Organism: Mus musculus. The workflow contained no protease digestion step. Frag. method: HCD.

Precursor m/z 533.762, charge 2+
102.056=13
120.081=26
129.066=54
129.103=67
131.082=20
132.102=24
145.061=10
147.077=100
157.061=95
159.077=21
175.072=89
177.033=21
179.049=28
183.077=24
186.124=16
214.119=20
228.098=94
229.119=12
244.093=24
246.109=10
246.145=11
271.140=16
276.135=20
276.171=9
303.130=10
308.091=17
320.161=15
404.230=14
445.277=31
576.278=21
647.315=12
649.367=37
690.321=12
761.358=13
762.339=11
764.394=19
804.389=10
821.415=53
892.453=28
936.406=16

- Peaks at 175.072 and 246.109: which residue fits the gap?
  For a gap of 71.037, the match is alanine (A), with residue mass 71.037.

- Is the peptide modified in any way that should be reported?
  None to report.

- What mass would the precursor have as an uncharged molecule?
  1065.509 Da, which is the difference m/z − 1.00728 multiplied by 2.

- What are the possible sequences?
  SSAGDGFKANL
Posterior probability: 99%

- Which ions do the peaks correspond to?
  y1 (132.102) | y2 (246.145) | y4 (445.277) | y6 (649.367) | y7 (764.394) | y8 (821.415) | y9 (892.453) | b2 (175.072) | b3 (246.109) | b4 (303.130) | y2-NH3 (229.119) | y8-NH3 (804.389) | b2-H2O (157.061) | b3-H2O (228.098) | a2 (147.077) | int(AG) (129.066) | int(SA-CO) (131.082) | int(SA) (159.077) | int(AGD) (244.093) | int(FK) (276.171) | int(GFKA) (404.230) | imm. F (120.081)

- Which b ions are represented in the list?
  b2, b3 and b4.

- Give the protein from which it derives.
  Sterol carrier protein 2 (Scp2, P32020), residues 425 to 435.

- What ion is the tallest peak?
  That peak, m/z 147.077, is a2: the first 2 residues (SS), charge 1+, minus CO.

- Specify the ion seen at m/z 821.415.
  For m/z 821.415, the assignment is y8: the last 8 residues (GDGFKANL), charge 1+.